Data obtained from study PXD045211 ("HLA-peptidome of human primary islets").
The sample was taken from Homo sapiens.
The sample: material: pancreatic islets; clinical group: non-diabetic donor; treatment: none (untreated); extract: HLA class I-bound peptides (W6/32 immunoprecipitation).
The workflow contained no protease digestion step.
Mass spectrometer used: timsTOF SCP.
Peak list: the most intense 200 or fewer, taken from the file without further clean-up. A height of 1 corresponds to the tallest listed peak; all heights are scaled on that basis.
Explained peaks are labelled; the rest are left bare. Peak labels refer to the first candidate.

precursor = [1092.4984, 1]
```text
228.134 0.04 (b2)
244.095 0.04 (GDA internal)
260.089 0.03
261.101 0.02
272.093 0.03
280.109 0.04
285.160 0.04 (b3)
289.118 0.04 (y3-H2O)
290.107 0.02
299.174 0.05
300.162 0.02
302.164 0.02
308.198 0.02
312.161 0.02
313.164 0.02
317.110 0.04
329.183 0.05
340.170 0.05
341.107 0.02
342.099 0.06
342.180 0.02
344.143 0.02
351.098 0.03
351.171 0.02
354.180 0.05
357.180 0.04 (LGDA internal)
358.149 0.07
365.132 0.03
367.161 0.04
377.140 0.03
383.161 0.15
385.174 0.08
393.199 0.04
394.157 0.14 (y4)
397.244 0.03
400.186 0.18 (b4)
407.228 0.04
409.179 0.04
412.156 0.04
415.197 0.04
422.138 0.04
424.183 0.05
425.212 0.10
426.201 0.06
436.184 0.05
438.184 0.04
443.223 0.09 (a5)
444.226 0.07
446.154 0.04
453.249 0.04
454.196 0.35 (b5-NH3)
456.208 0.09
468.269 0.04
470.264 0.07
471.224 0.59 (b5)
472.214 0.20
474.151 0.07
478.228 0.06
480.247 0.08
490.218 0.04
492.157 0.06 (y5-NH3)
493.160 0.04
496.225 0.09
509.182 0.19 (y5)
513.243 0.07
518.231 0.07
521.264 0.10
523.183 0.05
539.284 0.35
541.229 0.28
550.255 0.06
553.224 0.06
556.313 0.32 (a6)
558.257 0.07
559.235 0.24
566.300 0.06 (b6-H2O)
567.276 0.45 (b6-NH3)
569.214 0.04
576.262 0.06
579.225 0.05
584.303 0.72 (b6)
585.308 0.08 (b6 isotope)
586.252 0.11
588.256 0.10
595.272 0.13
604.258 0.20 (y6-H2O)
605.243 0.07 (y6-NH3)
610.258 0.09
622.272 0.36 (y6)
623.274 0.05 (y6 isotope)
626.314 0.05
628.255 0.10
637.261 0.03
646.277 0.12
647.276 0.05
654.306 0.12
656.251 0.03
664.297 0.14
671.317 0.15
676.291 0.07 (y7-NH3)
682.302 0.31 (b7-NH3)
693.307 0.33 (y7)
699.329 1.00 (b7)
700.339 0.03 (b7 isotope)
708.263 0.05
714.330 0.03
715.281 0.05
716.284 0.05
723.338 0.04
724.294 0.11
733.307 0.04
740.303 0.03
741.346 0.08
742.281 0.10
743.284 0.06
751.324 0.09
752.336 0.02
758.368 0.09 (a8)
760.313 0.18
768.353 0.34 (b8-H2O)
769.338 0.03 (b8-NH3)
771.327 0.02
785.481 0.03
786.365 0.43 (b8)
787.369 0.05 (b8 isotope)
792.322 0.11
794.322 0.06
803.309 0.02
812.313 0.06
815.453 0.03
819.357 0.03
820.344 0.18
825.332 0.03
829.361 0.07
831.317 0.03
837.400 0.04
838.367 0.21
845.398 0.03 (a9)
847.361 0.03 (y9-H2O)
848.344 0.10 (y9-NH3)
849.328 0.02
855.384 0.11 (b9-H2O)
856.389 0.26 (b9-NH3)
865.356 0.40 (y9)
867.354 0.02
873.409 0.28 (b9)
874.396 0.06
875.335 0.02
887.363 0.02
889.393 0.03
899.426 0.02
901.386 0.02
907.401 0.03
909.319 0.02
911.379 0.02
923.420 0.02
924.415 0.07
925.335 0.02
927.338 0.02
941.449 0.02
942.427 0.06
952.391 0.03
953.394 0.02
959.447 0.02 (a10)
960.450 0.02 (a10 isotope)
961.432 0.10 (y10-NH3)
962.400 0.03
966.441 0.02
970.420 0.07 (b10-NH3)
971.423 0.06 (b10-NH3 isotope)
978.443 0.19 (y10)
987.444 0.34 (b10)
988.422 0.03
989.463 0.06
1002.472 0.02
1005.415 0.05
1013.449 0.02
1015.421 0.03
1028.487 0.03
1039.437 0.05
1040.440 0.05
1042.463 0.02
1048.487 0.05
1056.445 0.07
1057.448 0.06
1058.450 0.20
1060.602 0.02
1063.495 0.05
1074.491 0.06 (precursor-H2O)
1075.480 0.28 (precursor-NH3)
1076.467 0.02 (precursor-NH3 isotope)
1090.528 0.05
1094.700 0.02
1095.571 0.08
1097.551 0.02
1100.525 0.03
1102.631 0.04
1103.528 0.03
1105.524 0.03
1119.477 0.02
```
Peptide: NLGDALDSSNS (99%)
Calculated mass: 1091.4731 Da
Precursor mass error: +16.5 ppm
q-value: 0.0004
Source protein: Keratin, type I cytoskeletal 18 (KRT18, P05783)
Organism: Homo sapiens